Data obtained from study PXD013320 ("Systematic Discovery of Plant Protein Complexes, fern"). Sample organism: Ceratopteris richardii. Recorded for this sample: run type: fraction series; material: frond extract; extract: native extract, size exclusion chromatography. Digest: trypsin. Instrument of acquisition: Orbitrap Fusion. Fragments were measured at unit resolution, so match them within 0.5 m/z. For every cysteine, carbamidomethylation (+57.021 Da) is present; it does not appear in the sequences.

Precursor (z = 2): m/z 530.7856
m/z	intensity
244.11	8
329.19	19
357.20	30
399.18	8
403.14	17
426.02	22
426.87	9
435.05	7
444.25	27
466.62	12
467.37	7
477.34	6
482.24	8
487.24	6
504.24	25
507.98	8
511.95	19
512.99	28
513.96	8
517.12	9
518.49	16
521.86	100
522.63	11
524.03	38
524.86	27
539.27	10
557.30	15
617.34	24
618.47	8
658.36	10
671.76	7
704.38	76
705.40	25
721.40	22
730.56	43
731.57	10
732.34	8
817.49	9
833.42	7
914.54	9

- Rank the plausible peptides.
  GADLSLTNAAK
Estimated probability: 99%
Next best: none

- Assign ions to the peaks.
  parent-H2O++ 521.86; y7 704.38; b4 357.20; b5 444.25; y5 504.24; y7 M+1 705.40; y6 617.34; a4 329.19; y4 403.14; b6 557.30; b7 658.36; b6-H2O 539.27; y8 817.49; b10 or y9-H2O 914.54; y6 M+1 618.47; b3 244.11; y5-NH3 487.24